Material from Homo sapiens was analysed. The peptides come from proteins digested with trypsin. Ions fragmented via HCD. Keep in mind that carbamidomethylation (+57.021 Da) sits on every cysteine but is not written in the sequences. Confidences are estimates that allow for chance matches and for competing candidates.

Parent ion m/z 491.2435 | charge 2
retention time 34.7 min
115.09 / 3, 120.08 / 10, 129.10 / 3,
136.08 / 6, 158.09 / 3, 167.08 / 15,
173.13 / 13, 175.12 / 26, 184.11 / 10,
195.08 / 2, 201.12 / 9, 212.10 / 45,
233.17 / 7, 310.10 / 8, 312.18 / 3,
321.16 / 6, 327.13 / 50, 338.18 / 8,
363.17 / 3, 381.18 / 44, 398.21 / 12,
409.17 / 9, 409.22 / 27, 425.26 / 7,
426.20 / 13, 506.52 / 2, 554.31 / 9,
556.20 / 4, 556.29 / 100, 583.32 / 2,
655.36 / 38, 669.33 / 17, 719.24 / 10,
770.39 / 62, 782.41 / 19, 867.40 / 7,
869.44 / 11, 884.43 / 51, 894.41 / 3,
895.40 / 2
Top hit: PNDVFAYR, confident, 99%
Mods: none | Molecular formula: C45H64N12O13 | Explained intensity: 73% | Taxon: Homo sapiens | Neutral mass: 980.472 Da
Peaks accounted for: immonium F at 120.08; immonium Y at 136.08; y1-NH3 at 158.09; y1 at 175.12; a2 at 184.11; b2-NH3 at 195.08; b2 at 212.10; b3-NH3 at 310.10; y2-NH3 at 321.16; b3 at 327.13; y2 at 338.18; a4 at 398.21; b4-NH3 at 409.17; y3 at 409.22; b4 at 426.20; y4 at 556.29; y5 at 655.36; y6 at 770.39; y7-NH3 at 867.40; y7 at 884.43